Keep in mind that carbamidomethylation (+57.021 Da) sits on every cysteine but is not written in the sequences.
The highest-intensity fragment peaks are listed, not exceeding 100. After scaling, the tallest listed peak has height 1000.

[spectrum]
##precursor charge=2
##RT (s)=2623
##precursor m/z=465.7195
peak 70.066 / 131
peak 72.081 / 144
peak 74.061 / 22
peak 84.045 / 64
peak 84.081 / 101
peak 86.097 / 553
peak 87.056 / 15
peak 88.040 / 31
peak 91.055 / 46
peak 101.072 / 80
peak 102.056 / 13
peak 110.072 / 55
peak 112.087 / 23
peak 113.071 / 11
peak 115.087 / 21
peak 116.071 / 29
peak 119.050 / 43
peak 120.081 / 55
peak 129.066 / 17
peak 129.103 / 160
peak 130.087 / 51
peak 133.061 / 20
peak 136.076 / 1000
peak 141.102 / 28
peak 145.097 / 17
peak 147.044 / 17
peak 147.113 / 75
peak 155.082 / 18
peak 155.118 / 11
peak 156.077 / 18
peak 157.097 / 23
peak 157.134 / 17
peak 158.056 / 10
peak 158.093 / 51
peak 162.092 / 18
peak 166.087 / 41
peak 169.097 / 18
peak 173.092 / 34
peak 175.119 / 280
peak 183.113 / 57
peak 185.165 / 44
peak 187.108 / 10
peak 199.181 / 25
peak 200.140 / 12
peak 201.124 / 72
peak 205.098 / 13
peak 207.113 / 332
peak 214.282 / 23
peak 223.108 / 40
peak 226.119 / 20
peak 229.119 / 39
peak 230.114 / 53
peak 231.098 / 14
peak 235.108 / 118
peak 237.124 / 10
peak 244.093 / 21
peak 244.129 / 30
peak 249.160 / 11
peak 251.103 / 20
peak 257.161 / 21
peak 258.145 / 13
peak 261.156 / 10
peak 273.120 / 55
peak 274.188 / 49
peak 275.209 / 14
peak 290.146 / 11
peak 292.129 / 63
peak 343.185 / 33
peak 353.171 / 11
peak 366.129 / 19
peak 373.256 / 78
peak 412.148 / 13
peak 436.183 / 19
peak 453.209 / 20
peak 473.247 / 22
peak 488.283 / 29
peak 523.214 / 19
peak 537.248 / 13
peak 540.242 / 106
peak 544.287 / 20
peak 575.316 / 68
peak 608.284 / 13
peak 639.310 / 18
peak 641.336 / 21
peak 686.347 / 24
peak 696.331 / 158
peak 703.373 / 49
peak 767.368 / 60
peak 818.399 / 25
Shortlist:
1) YAGVSYDR (prob. 99%)
Mods: none
Chemical formula: C41H59N11O14
Bonds covered: 7 of 7
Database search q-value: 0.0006
Source protein: Putative formate dehydrogenase SAV2309 (SAV2309, Q931G2)
Residues: 762-769
Protein's organism: Staphylococcus aureus
Measured neutral mass: 929.424 Da
Specificity: one end was not made by the enzyme
Order not fixed by the main ion series: none
Assignments:
m/z 175.119: y1
m/z 290.146: y2
m/z 453.209: y3
m/z 540.242: y4
m/z 639.310: y5
m/z 696.331: y6
m/z 767.368: y7
m/z 235.108: b2
m/z 292.129: b3
m/z 158.093: y1-NH3
m/z 273.120: y2-NH3
m/z 436.183: y3-NH3
m/z 523.214: y4-NH3
m/z 207.113: a2
m/z 101.072: int AG-CO
m/z 129.066: int AG
m/z 129.103: int GV-CO
m/z 157.097: int GV
m/z 169.097: int VS-H2O
m/z 187.108: int VS
m/z 223.108: int SY-CO
m/z 226.119: int GVS-H2O
m/z 244.129: int GVS
m/z 251.103: int SY
m/z 366.129: int SYD
m/z 72.081: immonium V
m/z 88.040: immonium D
m/z 112.087: immonium R-NH3
m/z 136.076: immonium Y

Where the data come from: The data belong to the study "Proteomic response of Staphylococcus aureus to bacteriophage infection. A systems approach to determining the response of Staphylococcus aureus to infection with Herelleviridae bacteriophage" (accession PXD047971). Organism of origin: Staphylococcus aureus. Experimental condition: strain: SA191REV (sequence type 239); material: cells; medium: LB. Protease for the digest: trypsin. Acquisition instrument: Q Exactive HF.